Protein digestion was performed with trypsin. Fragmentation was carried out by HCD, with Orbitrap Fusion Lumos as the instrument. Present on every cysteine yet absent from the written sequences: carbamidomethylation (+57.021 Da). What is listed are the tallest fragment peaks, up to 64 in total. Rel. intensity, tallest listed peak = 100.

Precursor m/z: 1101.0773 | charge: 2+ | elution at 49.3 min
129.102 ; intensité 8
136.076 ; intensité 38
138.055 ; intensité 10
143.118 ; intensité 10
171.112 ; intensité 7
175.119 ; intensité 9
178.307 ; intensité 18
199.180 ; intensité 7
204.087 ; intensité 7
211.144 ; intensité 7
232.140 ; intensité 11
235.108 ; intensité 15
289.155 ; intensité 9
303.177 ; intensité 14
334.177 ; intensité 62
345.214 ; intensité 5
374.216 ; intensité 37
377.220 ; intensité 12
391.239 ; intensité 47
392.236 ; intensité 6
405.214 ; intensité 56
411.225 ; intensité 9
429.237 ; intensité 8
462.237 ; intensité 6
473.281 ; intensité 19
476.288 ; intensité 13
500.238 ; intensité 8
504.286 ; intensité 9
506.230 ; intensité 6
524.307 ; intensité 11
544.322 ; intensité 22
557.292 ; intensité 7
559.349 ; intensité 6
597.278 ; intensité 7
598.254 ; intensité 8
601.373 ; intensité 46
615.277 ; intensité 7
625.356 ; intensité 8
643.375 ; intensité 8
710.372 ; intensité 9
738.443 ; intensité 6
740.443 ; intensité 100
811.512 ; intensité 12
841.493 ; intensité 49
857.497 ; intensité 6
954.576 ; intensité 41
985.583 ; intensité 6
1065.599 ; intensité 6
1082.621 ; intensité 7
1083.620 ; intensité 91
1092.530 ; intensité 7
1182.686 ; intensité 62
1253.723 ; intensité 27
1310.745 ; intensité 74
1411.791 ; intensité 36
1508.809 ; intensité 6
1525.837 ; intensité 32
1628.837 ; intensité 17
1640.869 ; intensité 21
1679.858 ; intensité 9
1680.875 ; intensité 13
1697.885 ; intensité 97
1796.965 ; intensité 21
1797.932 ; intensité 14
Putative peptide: GIYAVGDNTGAVELTPVAVAAGR (high, 90%)
Modified residues: none
Elemental formula: C96H157N27O32
Theoretical neutral mass: 2200.1488 Da
Precursor error: -4.0 ppm
Intensity explained: 73%
Bond coverage: 20 of 22
Neutral mass: 2200.140 Da
Order taken from the database: G1-I2, P16-V17
Explained peaks: 175.12 y1, 232.14 y2, 303.18 y3, 374.22 y4, 473.28 y5, 544.32 y6, 740.44 y8, 841.49 y9, 954.58 y10, 1083.62 y11, 1182.69 y12, 1253.72 y13, 1310.75 y14, 1411.79 y15, 1525.84 y16, 1640.87 y17, 1697.89 y18, 1796.97 y19, 171.11 b2, 334.18 b3, 405.21 b4, 504.29 b5, 1065.60 y11-H2O, 1508.81 y16-NH3, 143.12 a2, 377.22 a4, 476.29 a5, 235.11 int(YA), 136.08 immonium Y